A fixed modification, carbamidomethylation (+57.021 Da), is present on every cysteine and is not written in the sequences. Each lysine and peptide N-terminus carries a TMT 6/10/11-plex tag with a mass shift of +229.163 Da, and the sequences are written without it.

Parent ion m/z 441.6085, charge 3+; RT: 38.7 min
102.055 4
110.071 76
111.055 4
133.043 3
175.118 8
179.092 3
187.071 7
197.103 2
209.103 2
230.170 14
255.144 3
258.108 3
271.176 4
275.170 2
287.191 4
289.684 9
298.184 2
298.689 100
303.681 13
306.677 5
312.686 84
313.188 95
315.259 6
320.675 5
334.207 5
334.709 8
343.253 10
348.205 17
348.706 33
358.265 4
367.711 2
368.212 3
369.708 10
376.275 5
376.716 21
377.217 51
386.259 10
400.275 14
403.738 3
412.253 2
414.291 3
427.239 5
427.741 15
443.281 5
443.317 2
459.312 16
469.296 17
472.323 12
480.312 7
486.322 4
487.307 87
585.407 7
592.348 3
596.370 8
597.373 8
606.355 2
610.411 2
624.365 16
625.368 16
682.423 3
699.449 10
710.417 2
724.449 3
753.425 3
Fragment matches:
m/z 175.118: y1 +R
m/z 472.323: y4 +ALL
m/z 585.407: y5 +I
m/z 699.449: y6 +N
m/z 313.188: y8+++ +TH
m/z 287.191: b1 +G
m/z 386.259: b2 +V
m/z 487.307: b3 +T
m/z 624.365: b4 +H
m/z 312.686: b4++
m/z 369.708: b5++ +N
m/z 271.176: y2-NH3
m/z 682.423: y6-NH3
m/z 469.296: b3-H2O
m/z 606.355: b4-H2O
m/z 303.681: b4-H2O++
m/z 358.265: a2
m/z 459.312: a3
m/z 596.370: a4
m/z 412.253: internal NIAL
m/z 110.071: imm(H)
m/z 230.170: tag ion
Likeliest peptide: GVTHNIALLR [99%]
Formula: C56[13C]4H104N17[15N]O15; Explained intensity: 55%; Bond coverage: 7 of 9; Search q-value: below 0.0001; Species: Felis catus; Neutral mass: 1321.804 Da; Residues the ladder does not order: A7-L9

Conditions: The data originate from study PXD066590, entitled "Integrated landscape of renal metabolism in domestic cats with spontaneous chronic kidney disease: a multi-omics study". The sample comes from Felis catus. The sample: material: kidney cortex. Cleaved with trypsin. Spectra were acquired on Orbitrap Fusion Lumos.